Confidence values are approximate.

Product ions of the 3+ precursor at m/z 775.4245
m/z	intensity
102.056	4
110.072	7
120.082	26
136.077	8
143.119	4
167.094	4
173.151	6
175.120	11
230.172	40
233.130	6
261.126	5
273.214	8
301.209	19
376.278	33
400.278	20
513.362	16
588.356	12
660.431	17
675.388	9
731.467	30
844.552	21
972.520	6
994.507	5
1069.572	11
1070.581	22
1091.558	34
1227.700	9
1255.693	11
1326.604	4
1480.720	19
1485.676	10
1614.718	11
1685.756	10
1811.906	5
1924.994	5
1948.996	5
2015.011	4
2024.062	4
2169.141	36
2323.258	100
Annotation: 230.172 intact tag; 376.278 y1; 731.467 b5; 120.082 Imm-F; 844.552 b6; 400.278 b2; 301.209 b1; 1480.720 y11; 660.431 b4; 513.362 b3; 588.356 y3; 1069.572 y8; 1255.693 b9; 1227.700 a9; 675.388 y4; 136.077 Imm-Y; 273.214 a1; 972.520 y7; 233.130 int(PY-CO); 261.126 int(PY); 1924.994 y15; 1811.906 y14; 1948.996 b16; 2024.062 y16; 102.056 Imm-E
Top hit: [TMT6plex]-AVIFALPYEPPAESPDK[TMT6plex] and a sodium ion in place of a proton (+21.982 Da), position not fixed by the fragments
Certainty: highly likely
From protein: Periplasmic nitrate reductase (napA, P39185)
Residues: 697-713
Protein's organism: Cupriavidus necator
Measured neutral mass: 2323.252 Da

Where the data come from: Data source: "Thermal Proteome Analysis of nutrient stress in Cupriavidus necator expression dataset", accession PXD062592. Sample: Cupriavidus necator H16. The study examines how Cupriavidus necator H16 responds to nitrogen limitation, which induces PHA bioplastic production. Cells were grown 48 h in minimal gluconate medium with full or limited ammonium. They were compared by expression proteomics and by TMT-labelled thermal proteome profiling of intact cells across a heat gradient. Cleaved with trypsin. Run on Q Exactive. Where isotope peaks gave a fragment's charge, it was converted to its singly charged m/z.